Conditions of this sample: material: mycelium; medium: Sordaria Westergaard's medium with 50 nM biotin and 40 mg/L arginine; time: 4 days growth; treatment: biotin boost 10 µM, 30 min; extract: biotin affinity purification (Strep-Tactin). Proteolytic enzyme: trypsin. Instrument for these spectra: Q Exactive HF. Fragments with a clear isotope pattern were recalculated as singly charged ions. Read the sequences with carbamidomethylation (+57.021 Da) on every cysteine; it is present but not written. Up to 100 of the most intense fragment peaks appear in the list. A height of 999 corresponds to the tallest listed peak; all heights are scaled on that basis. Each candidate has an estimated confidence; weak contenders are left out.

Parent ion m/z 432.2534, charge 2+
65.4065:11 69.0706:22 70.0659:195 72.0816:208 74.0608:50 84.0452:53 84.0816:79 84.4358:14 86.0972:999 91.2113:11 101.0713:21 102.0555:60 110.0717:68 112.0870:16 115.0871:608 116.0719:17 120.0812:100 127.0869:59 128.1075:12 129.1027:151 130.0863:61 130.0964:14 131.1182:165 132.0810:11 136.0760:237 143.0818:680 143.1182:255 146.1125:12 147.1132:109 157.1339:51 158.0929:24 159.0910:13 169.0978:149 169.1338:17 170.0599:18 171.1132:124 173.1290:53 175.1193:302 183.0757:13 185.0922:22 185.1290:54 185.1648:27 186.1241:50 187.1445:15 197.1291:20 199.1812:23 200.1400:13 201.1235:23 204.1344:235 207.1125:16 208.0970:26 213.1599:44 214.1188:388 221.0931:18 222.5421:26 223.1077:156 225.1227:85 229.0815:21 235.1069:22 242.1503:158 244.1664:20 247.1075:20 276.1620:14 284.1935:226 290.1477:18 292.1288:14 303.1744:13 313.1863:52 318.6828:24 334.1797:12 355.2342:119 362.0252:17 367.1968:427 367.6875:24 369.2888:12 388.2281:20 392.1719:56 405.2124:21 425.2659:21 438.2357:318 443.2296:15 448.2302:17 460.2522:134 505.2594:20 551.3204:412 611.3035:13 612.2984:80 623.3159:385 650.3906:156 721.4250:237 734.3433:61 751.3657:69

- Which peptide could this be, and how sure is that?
  AAAVLAYGK
Conf.: high, 99%

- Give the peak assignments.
  immonium V 72.0816 | immonium K-NH3 84.0816 | immonium L/I 86.0972 | a2 115.0871 | y1-H2O 129.1027 | y1-NH3 130.0863 | immonium Y 136.0760 | b2 143.0818 | int. AV-CO 143.1182 | y1 147.1132 | int. LA-CO 157.1339 | int. AV 171.1132 | int. LA 185.1290 | int. VL-CO 185.1648 | a3 186.1241 | y2 204.1344 | int. AY-CO 207.1125 | int. VL 213.1599 | b3 214.1188 | int. YG 221.0931 | int. AY 235.1069 | int. AAV 242.1503 | y5++ 276.1620 | int. AYG 292.1288 | b4 313.1863 | int. AAVL 355.2342 | y3 367.1968 | int. LAYG 405.2124 | y4 438.2357 | y5 551.3204 | y6 650.3906 | y7 721.4250